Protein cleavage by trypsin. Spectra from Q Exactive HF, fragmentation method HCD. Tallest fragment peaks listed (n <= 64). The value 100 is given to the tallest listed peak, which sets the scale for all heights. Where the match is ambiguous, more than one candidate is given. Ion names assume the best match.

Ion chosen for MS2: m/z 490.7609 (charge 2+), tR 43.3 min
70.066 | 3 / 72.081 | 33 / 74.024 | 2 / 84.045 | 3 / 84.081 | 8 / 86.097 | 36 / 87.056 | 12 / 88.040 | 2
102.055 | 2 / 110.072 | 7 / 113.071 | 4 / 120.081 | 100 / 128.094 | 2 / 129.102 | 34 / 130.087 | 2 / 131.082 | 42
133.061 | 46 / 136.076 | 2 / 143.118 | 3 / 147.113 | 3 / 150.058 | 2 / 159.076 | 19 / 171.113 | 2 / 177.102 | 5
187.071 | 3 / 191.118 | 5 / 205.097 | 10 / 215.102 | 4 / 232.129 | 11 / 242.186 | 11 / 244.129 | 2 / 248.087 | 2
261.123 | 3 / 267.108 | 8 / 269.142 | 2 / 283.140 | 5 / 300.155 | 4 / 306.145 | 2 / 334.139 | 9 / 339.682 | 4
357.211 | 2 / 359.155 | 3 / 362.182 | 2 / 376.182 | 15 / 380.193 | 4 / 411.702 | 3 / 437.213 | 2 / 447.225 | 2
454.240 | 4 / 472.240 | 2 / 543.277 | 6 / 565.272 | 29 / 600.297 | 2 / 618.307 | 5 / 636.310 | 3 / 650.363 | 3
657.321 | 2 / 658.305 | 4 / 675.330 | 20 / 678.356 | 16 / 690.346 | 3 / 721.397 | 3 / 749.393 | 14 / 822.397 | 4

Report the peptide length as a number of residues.
9 residues long.

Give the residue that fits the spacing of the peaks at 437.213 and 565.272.
Observed difference: 128.059. Matching residue: glutamine (Q). Residue mass: 128.059.

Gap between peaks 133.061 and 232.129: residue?
Observed difference: 99.068. Matching residue: valine (V). Residue mass: 99.068.

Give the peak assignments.
133.06 y(1) +N
232.13 y(2) +V
267.11 b(2) +HE
380.19 b(3) +I
437.21 b(4) +G
565.27 b(5) +Q
283.14 b(5) 2+
678.36 b(6) +I
339.68 b(6) 2+
749.39 b(7) +A
215.10 y(2)-NH3
362.18 b(3)-H2O
650.36 a(6)
721.40 a(7)
300.16 EIG internal
72.08 immonium V
84.05 immonium E-H2O
86.10 immonium L/I
87.06 immonium N
102.06 immonium E
110.07 immonium H

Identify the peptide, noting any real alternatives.
- HEIGQIAVN [near certain]